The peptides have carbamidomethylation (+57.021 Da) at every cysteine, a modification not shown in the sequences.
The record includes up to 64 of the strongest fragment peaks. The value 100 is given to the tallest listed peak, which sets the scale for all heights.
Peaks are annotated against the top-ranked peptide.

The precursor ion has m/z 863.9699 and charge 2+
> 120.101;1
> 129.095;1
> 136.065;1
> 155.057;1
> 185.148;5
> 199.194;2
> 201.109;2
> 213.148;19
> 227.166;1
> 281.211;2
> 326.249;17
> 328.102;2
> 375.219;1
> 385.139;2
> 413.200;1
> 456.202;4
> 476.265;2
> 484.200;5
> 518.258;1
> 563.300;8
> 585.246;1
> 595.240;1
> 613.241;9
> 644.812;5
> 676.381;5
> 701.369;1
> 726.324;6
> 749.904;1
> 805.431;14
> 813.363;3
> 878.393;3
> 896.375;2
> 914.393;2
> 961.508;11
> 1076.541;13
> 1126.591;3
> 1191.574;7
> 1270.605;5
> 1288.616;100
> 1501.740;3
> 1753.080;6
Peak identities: 375.219 = y3 +VEK; 476.265 = y4 +T; 563.300 = y5 +S; 676.381 = y6 +L; 805.431 = y7 +E; 961.508 = y9 +GV; 1076.541 = y10 +D; 1191.574 = y11 +D; 1288.616 = y12 +P; 644.812 = y12^2+; 701.369 = y13^2+ +L; 326.249 = b3 +LVL; 1270.605 = y12-18; 484.200 = internal PDDGV; 613.241 = internal PDDGVE
Best hit: LVLLPDDGVELSTVEK
Probability correct: 99%
Calculated mass: 1725.9400 Da; Backbone bonds with an ion: 10 of 15; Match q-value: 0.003; From protein: Serpin B9 (SERPINB9, P50453); Position in protein: 229-244; Peptide ends: one end was not made by the enzyme

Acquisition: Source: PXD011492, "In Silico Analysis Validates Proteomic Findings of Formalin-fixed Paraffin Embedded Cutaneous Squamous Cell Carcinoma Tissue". This sample is of Homo sapiens origin. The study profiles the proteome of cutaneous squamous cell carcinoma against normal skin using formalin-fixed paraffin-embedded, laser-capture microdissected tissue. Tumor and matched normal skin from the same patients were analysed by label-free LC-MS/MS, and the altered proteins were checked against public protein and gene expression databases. Protein digestion was performed with trypsin. MS instrument: LTQ Orbitrap.